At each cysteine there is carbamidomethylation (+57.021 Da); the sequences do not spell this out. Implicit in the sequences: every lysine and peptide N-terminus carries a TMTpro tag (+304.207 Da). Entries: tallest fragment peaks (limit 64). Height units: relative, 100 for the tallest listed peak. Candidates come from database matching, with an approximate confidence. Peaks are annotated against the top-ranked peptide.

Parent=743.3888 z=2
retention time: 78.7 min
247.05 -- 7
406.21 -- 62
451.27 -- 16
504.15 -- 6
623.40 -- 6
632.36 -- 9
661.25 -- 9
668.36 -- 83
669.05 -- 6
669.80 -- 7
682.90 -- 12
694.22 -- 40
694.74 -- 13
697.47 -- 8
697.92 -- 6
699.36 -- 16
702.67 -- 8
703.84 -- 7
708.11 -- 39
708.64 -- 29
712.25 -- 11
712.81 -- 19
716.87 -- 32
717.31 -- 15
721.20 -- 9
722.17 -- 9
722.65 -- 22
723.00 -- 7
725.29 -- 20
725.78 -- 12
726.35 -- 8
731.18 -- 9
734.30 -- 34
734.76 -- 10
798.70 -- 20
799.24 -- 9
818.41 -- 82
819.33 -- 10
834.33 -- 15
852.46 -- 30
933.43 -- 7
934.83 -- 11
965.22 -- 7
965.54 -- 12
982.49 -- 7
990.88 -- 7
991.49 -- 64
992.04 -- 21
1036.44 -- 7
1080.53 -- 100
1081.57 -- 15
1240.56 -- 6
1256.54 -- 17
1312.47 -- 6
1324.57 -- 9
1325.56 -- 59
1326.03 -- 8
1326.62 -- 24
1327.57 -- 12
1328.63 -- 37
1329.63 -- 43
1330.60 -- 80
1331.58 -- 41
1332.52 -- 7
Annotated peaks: y7 818.41, y8 933.43, y9 1080.53, b3 668.36, b5 852.46, b6 965.54, b8 1240.56, y4-NH3 504.15, y3 or b1 406.21, parent-H2O++ 734.30, y7 isotope 819.33, y9 isotope 1081.57
Putative peptide: TFDALLDCAR
How sure: 0.99
Runners-up: nothing close
Modifications: only the fixed ones
Molecular formula: C58[13C]7H105N15[15N]2O20S
Mass error: +0.8 ppm
Share of listed intensity explained: 32%
Bonds covered: 6 of 9
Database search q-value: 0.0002
Species: Streptomyces formicae
Observed mass: 1484.763 Da
Residues the ladder does not order: A4-L5, D7-C8, A9-R10

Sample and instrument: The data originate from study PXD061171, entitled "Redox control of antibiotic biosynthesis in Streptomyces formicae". The specimen is from Streptomyces formicae. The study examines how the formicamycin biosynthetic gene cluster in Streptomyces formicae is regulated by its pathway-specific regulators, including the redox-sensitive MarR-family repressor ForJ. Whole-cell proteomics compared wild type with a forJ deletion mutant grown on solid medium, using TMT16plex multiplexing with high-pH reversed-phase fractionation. The sample: material: whole-cell biomass; medium: SFM agar; time: 5 days growth. Cleavage enzyme: trypsin. Precursors were fragmented using CID; instrument: Orbitrap Eclipse. Fragment tolerance: 0.5 m/z.